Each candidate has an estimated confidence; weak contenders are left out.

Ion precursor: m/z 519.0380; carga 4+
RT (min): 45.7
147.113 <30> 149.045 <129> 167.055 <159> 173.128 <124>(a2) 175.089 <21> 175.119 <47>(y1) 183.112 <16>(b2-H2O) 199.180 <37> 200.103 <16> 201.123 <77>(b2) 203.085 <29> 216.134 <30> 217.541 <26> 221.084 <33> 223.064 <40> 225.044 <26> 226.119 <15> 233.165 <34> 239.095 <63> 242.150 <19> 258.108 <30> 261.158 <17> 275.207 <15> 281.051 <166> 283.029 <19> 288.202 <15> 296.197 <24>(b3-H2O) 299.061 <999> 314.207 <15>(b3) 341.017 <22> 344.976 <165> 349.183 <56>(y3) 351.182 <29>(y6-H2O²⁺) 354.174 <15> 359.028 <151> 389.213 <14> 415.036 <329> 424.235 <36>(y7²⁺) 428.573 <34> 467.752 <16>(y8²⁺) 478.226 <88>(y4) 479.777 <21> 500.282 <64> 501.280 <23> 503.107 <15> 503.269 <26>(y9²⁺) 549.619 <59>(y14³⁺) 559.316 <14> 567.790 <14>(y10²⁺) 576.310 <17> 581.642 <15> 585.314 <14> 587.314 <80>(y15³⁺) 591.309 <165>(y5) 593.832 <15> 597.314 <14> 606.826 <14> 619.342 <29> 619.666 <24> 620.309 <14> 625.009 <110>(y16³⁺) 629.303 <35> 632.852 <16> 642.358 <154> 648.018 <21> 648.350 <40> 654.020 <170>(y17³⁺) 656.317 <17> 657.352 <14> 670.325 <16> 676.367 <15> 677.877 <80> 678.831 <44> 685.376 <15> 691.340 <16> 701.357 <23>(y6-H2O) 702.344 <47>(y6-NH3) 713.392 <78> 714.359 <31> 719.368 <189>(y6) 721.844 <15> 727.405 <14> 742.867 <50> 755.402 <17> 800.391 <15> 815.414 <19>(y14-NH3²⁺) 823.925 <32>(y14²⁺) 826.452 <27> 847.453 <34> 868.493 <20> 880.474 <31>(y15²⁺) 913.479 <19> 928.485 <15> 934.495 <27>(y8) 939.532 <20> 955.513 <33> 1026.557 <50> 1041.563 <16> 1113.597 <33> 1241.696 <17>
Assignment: LSLILRNEEASKQLESSR
Match confidence: 99%
Modified residues: none; Precursor error: +0.2 ppm; Bond coverage: 13 of 17; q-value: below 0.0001; Source protein: Fragile X messenger ribonucleoprotein 1 (Fmr1, P35922); Neutral mass: 2072.123 Da

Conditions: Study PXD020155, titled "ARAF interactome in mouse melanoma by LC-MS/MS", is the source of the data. Species: Mus musculus. Sample conditions: strain: NRAS-mutated mouse melanoma cells; material: cultured melanoma cells; medium: HAM F-12 with 10% fetal bovine serum; extract: anti-ARAF immunoprecipitation, on-bead tryptic digest. Peptides were produced with trypsin as the protease. Instrument: Q Exactive HF-X; fragmentation: HCD.